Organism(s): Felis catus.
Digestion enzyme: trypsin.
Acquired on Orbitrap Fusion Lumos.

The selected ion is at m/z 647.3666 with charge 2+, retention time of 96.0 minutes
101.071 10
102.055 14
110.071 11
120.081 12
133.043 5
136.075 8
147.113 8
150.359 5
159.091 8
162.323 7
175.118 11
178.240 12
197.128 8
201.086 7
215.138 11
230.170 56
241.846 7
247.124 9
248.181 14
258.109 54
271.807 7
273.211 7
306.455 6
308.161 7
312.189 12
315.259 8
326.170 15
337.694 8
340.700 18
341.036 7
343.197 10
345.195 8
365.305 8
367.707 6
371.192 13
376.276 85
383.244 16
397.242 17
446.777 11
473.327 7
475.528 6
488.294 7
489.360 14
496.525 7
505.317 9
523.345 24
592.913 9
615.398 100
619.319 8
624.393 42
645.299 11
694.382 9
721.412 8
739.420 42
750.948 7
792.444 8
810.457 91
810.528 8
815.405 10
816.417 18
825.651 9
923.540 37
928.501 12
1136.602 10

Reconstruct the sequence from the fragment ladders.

Precursor m/z 647.3666 at 2+ works out to 1292.719 Da neutral mass.

The y-ion series, read from the C-terminus, with a start of 19.018 (water plus a proton):
y1 376.276: +357.258 = K(+229.16)
y2 523.345: +147.069 = F
y3 624.393: +101.048 = T
y4 739.420: +115.027 = D
y5 810.457: +71.037 = A
y6 923.540: +113.083 = L/I
From the end of the y ladder to the whole peptide (MH+): 370.19 = residues not identified by this step

Stepping through the b ions from the N-terminus, beginning from a proton (1.007):
b ion 258.109: +257.102 = perhaps A + W, or C(+57.02) + P, or E + Q (order unknown)
b ion 371.192: +113.083 = L/I

Combined: <gap 257.102>LLADTFK(+229.16). These steps give only the mass of each gap. L = Leu or Ile.

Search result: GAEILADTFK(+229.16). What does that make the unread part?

257.102 = GAE (calculated 257.101)
The peptide's calculated mass is 1292.718 Da.

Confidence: 0.99
Interpreted peaks:
  101.071 a2
  102.055 immonium E
  120.081 immonium F
  201.086 AE internal
  230.170 tag ion
  258.109 b3
  343.197 a4
  371.192 b4
  376.276 y1
  523.345 y2
  624.393 y3
  721.412 y4-H2O
  739.420 y4
  792.444 y5-H2O
  810.457 y5
  923.540 y6